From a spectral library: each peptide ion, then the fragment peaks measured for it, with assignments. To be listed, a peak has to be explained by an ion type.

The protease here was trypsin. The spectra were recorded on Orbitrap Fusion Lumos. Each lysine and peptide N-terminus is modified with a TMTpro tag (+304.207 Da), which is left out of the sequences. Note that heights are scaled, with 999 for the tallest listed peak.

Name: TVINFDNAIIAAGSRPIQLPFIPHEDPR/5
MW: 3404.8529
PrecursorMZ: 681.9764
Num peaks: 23
120.080 127 immonium F
175.118 57 y1
235.118 56 int. PH
245.128 44 int. PF
272.171 999 y2
301.113 55 int. DNA
377.145 77 int. NFD
382.135 52 int. HED
406.260 101 b1
477.335 37 a2
479.187 340 int. PHED
487.316 35 b2-H2O
505.330 377 b2
618.413 303 b3
732.456 348 b4
750.350 248 y6
879.522 49 b5
965.515 50 y17++
994.553 70 b6
1001.034 109 y18++
1057.574 70 y19++
1107.555 75 y9
1179.631 49 b8
How sure: 99%

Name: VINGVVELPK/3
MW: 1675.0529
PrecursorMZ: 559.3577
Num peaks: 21
201.123 16 int. VE-CO
229.118 85 int. VE
274.689 226 y2++
305.214 54 tag ion
376.287 38 a1
404.282 155 b1
451.319 276 y1
517.366 115 b2
548.371 999 y2
631.409 75 b3
661.455 45 y3
670.419 18 b4-H2O
688.430 672 b4
759.503 86 a5
770.473 30 b5-NH3
787.497 555 b5
790.497 37 y4
886.565 77 b6
889.569 15 y5
987.612 15 a7
1015.608 143 b7
How sure: 99%

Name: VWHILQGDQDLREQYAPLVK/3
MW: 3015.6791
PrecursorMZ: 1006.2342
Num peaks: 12
376.289 342 a1
404.283 999 b1
451.320 832 y1
550.386 295 y2
590.364 652 b2
699.425 274 a3
727.421 585 b3
760.526 536 y4
760.955 464 y10++
761.459 502 y10++ 13C
831.561 252 y5
1081.646 244 b6
How sure: 99%

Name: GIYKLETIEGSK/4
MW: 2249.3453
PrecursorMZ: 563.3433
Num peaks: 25
136.075 82 immonium Y
187.144 54 int. TI-CO
215.139 35 int. TI
243.133 50 int. LE
269.679 43 y2++
289.184 23 y3-H2O++
305.214 87 tag ion
326.170 48 int. LET-H2O
344.180 18 int. LET
362.235 50 b1
447.323 26 a2
451.319 238 y1
475.319 205 b2
535.845 999 b4++
538.351 131 y2
592.387 364 b5++
595.372 430 y3
638.382 52 b3
656.908 391 b6++
698.427 322 b7-H2O++
706.404 94 y4-H2O
707.432 282 b7++
724.414 248 y4
763.976 23 b8++
837.498 28 y5
How sure: 99%